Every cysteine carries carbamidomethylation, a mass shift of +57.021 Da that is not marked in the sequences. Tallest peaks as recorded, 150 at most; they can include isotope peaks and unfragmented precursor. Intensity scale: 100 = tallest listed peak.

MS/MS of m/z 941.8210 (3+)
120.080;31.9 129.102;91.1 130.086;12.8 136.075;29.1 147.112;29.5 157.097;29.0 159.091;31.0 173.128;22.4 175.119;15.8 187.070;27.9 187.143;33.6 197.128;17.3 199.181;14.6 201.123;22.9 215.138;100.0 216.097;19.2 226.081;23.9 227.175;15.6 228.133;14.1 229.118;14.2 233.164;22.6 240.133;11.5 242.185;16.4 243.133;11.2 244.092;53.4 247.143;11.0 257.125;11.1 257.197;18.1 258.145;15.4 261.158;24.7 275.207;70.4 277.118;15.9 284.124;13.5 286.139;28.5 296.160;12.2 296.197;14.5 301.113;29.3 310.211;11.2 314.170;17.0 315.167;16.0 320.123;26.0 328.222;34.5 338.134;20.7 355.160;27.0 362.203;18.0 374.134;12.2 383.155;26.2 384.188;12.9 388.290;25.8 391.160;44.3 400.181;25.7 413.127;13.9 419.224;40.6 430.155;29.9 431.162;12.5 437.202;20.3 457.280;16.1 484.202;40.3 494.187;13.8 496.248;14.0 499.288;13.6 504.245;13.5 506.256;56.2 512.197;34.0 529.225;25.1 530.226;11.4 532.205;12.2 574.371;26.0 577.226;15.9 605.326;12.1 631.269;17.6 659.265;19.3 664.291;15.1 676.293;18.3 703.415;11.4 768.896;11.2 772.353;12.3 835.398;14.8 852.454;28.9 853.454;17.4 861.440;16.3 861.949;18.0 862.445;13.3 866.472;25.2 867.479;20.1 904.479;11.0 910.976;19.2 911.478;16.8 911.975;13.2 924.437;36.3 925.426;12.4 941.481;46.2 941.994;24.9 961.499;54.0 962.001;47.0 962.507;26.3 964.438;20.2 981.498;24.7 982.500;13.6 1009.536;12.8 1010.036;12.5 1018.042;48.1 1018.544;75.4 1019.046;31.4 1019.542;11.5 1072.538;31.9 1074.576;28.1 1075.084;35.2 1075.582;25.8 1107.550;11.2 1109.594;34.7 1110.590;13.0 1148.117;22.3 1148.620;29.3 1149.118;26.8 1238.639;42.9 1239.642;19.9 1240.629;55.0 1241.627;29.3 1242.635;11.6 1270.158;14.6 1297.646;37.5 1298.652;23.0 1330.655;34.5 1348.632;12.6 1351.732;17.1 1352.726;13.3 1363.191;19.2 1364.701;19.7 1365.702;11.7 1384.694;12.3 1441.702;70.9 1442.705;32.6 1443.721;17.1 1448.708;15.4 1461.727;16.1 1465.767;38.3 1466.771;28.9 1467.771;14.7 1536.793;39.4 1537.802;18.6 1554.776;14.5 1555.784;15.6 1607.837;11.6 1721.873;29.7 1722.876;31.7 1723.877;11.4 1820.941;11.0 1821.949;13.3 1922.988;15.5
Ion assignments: 147.112 is y1 +K; 275.207 is y2 +K; 388.290 is y3 +I; 574.371 is y4 +W; 703.415 is y5 +E; 866.472 is y6 +Y; 981.498 is y7 +D; 1109.594 is y8 +K; 1238.639 is y9 +E; 1351.732 is y10 +I; 1465.767 is y11 +N; 1536.793 is y12 +A; 768.896 is y12^2; 1607.837 is y13 +A; 1721.873 is y14 +N; 861.440 is y14^2; 1820.941 is y15 +V; 910.976 is y15^2; 961.499 is y16^2 +T; 1018.042 is y17^2 +L; 1074.576 is y18^2 +I; 1148.117 is y19^2 +F; 157.097 is b2 +VG; 286.139 is b3 +E; 400.181 is b4 +N; 529.225 is b5 +E; 676.293 is b6 +F; 130.086 is y1-NH3; 257.197 is y2-H2O; 383.155 is b4-NH3; 512.197 is b5-NH3; 659.265 is b6-NH3; 772.353 is b7-NH3; 1330.655 is b23-NH3^2; 129.102 is a2; 258.145 is a3; 173.128 is int. TV-CO; 187.070 is int. GE; 199.181 is int. IL-CO; 201.123 is int. TV; 216.097 is int. EN-CO; 226.081 is int. EN-H2O; 227.175 is int. IL; 228.133 is int. NI; 233.164 is int. FI-CO; 242.185 is int. IK; 243.133 is int. IE; 244.092 is int. EN; 257.125 is int. NAA; 261.158 is int. FI; 277.118 is int. EF; 301.113 is int. GEN; 315.167 is int. TVN; 391.160 is int. NEF; 430.155 is int. GENE; 504.245 is int. NEFI; 120.080 is Imm-F; 136.075 is Imm-Y; 159.091 is Imm-W; 431.162 is int. GENE iso1; 530.226 is b5 iso1; 861.949 is y14^2 iso1; 862.445 is y14^2 iso2; 867.479 is y6 iso1; 911.478 is y15^2 iso1; 911.975 is y15^2 iso2; 962.001 is y16^2 iso1; 962.507 is y16^2 iso2; 982.500 is y7 iso1; 1018.544 is y17^2 iso1; 1019.046 is y17^2 iso2; 1019.542 is y17^2 iso3; 1075.084 is y18^2 iso1; 1075.582 is y18^2 iso2; 1110.590 is y8 iso1; 1148.620 is y19^2 iso1; 1149.118 is y19^2 iso2; 1239.642 is y9 iso1; 1352.726 is y10 iso1; 1466.771 is y11 iso1; 1467.771 is y11 iso2; 1537.802 is y12 iso1; 1722.876 is y14 iso1; 1723.877 is y14 iso2; 1821.949 is y15 iso1
Assignment: VGENEFILTVNAANIEKDYEWIKK [99%]
Molecular formula: C129H199N31O40 | Precursor mass error: -2.8 ppm | Matched intensity: 60% | Protein's organism: Prevotella intermedia | Precursor neutral mass: 2822.441 Da
Probable co-eluting peptide: TLIIGSGPAGYTAAIYASR, 2+, precursor 941.51. Ions: 175.119 is y1; 215.138 is b2; 328.222 is b3; 496.248 is y4; 852.454 is y8; 1072.538 is y10; 1240.629 is y12; 1297.646 is y13; 1441.702 is y15; 1554.776 is y16

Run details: Organism: Prevotella intermedia ATCC 25611 = DSM 20706. Conditions of this sample: strain: ATCC 25611; medium: brain-heart infusion and tryptic soy broth with hemin, vitamin K and cysteine; time: 24 h growth. The digest was prepared with trypsin. Acquisition was done on Orbitrap Fusion Lumos.